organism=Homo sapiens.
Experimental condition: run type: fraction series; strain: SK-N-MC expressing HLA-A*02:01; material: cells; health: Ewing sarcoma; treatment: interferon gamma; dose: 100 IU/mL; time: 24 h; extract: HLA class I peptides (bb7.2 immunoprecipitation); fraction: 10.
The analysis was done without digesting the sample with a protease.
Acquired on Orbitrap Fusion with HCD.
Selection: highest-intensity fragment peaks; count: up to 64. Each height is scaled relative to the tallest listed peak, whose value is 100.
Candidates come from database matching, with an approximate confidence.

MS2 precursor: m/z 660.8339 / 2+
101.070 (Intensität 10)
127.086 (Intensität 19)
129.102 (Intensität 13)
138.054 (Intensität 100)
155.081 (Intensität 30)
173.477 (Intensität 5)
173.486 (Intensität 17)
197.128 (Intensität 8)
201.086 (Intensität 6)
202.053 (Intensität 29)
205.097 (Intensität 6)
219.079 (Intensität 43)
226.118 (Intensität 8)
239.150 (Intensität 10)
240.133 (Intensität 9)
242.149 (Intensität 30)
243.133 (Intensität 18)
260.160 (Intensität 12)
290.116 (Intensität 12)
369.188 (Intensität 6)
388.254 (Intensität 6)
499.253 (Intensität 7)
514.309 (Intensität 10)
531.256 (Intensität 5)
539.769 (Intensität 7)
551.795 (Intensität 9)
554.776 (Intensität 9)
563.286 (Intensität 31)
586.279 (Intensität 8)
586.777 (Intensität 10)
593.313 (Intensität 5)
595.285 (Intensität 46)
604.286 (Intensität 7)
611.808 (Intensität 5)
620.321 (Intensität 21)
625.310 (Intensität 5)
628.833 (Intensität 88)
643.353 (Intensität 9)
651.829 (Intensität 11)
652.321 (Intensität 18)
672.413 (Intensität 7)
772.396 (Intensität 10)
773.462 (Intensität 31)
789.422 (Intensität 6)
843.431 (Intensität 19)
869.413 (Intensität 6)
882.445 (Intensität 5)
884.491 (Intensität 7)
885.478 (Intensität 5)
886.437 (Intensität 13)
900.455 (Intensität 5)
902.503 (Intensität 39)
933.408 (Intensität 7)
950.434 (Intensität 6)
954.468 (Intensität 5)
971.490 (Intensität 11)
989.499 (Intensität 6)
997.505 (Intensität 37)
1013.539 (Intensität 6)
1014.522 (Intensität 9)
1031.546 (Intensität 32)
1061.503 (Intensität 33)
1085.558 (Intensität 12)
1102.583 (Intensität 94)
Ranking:
  AM[Oxidation]AEETRQKQL [secure]
Modifications: oxidation on M2
Theoretical neutral mass: 1319.6503 Da
Bond coverage: 9 of 10
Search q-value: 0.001
Taxon: Homo sapiens
Precursor neutral mass: 1319.653 Da
Stretches of unproven order: R7-Q8
Interpreted peaks:
101.070 (Intensität 10) <imm(Q)>
127.086 (Intensität 19) <?>
129.102 (Intensität 13) <?>
138.054 (Intensität 100) <?>
155.081 (Intensität 30) <b2-64>
173.477 (Intensität 5) <?>
173.486 (Intensität 17) <?>
197.128 (Intensität 8) <?>
201.086 (Intensität 6) <int. AE>
202.053 (Intensität 29) <?>
205.097 (Intensität 6) <?>
219.079 (Intensität 43) <b2>
226.118 (Intensität 8) <b3-64>
239.150 (Intensität 10) <?>
240.133 (Intensität 9) <?>
242.149 (Intensität 30) <y2-18>
243.133 (Intensität 18) <y2-17>
260.160 (Intensität 12) <y2>
290.116 (Intensität 12) <b3>
369.188 (Intensität 6) <?>
388.254 (Intensität 6) <y3>
499.253 (Intensität 7) <?>
514.309 (Intensität 10) <int. TRQK>
531.256 (Intensität 5) <b9^2+>
539.769 (Intensität 7) <?>
551.795 (Intensität 9) <y9^2+>
554.776 (Intensität 9) <?>
563.286 (Intensität 31) <?>
586.279 (Intensität 8) <b10-18^2+>
586.777 (Intensität 10) <b10-17^2+>
593.313 (Intensität 5) <y10-64^2+>
595.285 (Intensität 46) <b10^2+>
604.286 (Intensität 7) <?>
611.808 (Intensität 5) <?>
620.321 (Intensität 21) <?>
625.310 (Intensität 5) <y10^2+>
628.833 (Intensität 88) <precursor-64^2+>
643.353 (Intensität 9) <?>
651.829 (Intensität 11) <precursor-18^2+>
652.321 (Intensität 18) <precursor-17^2+>
672.413 (Intensität 7) <y5>
772.396 (Intensität 10) <?>
773.462 (Intensität 31) <y6>
789.422 (Intensität 6) <?>
843.431 (Intensität 19) <?>
869.413 (Intensität 6) <b8-64>
882.445 (Intensität 5) <?>
884.491 (Intensität 7) <y7-18>
885.478 (Intensität 5) <y7-17>
886.437 (Intensität 13) <?>
900.455 (Intensität 5) <?>
902.503 (Intensität 39) <y7>
933.408 (Intensität 7) <b8>
950.434 (Intensität 6) <?>
954.468 (Intensität 5) <?>
971.490 (Intensität 11) <?>
989.499 (Intensität 6) <?>
997.505 (Intensität 37) <b9-64>
1013.539 (Intensität 6) <y8-18>
1014.522 (Intensität 9) <y8-17>
1031.546 (Intensität 32) <y8>
1061.503 (Intensität 33) <b9>
1085.558 (Intensität 12) <y9-17>
1102.583 (Intensität 94) <y9>